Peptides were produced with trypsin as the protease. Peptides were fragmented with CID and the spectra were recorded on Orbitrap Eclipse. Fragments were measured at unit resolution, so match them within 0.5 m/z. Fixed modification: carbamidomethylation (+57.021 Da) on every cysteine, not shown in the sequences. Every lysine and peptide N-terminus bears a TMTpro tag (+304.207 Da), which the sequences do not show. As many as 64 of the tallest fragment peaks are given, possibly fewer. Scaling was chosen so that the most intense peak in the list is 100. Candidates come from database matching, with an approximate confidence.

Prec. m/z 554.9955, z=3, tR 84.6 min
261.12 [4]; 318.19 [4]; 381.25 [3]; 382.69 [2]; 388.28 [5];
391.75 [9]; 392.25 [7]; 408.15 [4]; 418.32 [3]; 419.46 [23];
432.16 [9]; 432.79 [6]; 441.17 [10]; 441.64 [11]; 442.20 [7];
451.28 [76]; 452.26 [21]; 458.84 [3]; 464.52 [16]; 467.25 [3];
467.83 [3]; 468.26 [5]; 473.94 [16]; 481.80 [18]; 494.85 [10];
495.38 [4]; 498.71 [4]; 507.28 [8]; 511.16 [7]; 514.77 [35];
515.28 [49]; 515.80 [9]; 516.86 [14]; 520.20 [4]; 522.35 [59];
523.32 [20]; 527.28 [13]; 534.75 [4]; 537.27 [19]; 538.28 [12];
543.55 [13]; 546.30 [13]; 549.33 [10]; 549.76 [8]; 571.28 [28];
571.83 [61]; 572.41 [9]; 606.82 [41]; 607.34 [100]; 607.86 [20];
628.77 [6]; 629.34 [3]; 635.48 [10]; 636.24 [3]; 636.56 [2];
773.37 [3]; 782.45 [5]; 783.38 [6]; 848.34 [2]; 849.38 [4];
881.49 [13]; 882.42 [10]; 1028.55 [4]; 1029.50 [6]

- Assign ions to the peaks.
  y1 +K = 451.28; y2 +A = 522.35; y3 +L = 635.48; y3 2+ = 318.19; b7 = 1028.55; b7 2+ = 514.77; b8 2+ +L = 571.28; b5 2+ or y4 2+ = 391.75; b6 2+ or y5 2+ = 441.17; b9 2+ or y9 2+ = 606.82; b6 or y5 = 881.49; precursor-H2O 3+ = 549.33; y2 M+1 = 523.32

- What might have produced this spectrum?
  #1 FGADSVFLAK, probability 0.99